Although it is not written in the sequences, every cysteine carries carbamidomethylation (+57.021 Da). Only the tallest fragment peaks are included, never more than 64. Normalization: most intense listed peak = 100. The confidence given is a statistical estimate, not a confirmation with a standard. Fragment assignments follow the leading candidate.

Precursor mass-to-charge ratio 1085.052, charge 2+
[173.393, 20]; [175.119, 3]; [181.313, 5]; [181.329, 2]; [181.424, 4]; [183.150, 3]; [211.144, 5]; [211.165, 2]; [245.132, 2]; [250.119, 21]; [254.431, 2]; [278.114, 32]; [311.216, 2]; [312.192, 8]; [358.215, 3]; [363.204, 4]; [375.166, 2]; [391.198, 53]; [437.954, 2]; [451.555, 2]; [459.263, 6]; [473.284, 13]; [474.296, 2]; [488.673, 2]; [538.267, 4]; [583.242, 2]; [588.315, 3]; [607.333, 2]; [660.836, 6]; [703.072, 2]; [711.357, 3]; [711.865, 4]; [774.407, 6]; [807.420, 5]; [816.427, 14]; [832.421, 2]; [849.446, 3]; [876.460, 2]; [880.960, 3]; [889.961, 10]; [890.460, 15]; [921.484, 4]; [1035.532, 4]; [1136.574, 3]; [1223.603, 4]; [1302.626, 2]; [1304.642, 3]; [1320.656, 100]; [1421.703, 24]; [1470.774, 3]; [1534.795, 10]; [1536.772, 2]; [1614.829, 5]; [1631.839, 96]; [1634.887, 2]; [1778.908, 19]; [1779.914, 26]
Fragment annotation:
ion	m/z
y1	175.119
y4	473.284
y5	588.315
y7	774.407
y8	921.484
y9	1035.532
y10	1136.574
y11	1223.603
y12	1320.656
y12 2+	660.836
y13	1421.703
y13 2+	711.357
y14	1534.795
y15	1631.839
y15 2+	816.427
y16	1778.908
y16 2+	889.961
b2	278.114
b3	391.198
b4	538.267
b7	849.446
y15-NH3	1614.829
y15-H2O 2+	807.420
y16-H2O 2+	880.960
b7-NH3	832.421
a2	250.119
a3	363.204
int(PL-CO)	183.150
int(PL)	211.144
int(PLT)	312.192
int(IFP)	358.215
int(FPLT)	459.263
y13 2+ iso1	711.865
y16 2+ iso1	890.460
y16 iso1	1779.914
Suggested sequence: NYIFPLTPSTNFSVDNLAR, probability 99%
Modified residues: none
Cleavages seen: 14 of 18
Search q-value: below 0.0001
Organism: Ferrimicrobium acidiphilum
Precursor neutral mass: 2168.089 Da
Residues whose order the peaks leave open: N1-Y2, S13-V14, N16-A18

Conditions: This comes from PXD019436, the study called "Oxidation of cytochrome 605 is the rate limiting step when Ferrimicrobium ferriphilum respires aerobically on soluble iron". This sample is of Ferrimicrobium acidiphilum DSM 19497 origin. Sample conditions: run type: fraction series; strain: DSM 19497; material: cells; fraction: basic reverse phase fraction 03. Digested with trypsin. Fragmentation: HCD; instrument: Orbitrap Fusion.